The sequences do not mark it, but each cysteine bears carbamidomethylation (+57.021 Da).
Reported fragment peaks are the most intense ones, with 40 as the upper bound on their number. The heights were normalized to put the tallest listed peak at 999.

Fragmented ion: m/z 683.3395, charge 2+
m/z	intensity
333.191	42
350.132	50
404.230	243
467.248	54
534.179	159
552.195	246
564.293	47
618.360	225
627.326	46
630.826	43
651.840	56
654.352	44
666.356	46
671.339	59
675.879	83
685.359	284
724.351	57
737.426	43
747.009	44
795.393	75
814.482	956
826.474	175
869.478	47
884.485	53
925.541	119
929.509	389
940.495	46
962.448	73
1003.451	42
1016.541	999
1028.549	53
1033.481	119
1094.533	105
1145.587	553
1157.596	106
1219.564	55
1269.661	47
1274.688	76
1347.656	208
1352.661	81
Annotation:
y8	1016.541
y6	814.482
y9	1145.587
y7	929.509
b5	552.195
y3	404.230
y4	618.360
b5-H2O	534.179
b9	1033.481
b8	962.448
b10	1219.564
b3	350.132
y9-H2O++	564.293
y2	333.191
Proposed sequence: GYESDPVK[hydroxyisobutyryl]AWK (confidence 90%)
Elemental formula: C63H92N14O20
Intensity explained: 67%
Bonds covered: 8 of 10
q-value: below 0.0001
Species: Mus musculus

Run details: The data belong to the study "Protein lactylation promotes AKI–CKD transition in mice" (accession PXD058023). In terms of species, the sample is from Mus musculus. Sample details: material: kidney. Digested with trypsin. For these measurements the instrument was timsTOF Pro. Fragment m/z values are singly charged equivalents where a charge could be assigned, and as recorded otherwise.